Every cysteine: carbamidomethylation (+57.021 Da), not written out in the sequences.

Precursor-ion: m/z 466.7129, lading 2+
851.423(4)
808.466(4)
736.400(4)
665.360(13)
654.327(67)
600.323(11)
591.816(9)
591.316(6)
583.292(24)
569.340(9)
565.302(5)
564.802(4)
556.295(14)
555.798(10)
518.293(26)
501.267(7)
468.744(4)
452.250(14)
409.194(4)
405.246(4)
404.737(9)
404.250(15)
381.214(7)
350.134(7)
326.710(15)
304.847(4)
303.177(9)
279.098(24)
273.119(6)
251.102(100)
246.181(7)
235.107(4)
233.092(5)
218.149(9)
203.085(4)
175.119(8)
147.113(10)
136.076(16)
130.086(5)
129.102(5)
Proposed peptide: DYAMAYAK
ID confidence: confident, 99%
PTMs: none
Formula: C42H61N9O13S
Matched intensity: 58%
Bonds covered: 6 of 7
Measured neutral mass: 931.411 Da
Order not fixed by the main ion series: D1-Y2
Matched peaks:
* 147.11 = y1
* 218.15 = y2
* 381.21 = y3
* 452.25 = y4
* 583.29 = y5
* 654.33 = y6
* 279.10 = b2
* 350.13 = b3
* 129.10 = y1-H2O
* 130.09 = y1-NH3
* 251.10 = a2
* 203.09 = internal AM
* 235.11 = internal YA
* 136.08 = imm. Y

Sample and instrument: Species sampled: Synechocystis sp. PCC 6803 substr. GT-S. Sample details: treatment: BS3 chemical cross-linking. Digested with trypsin. MS instrument: Q Exactive HF.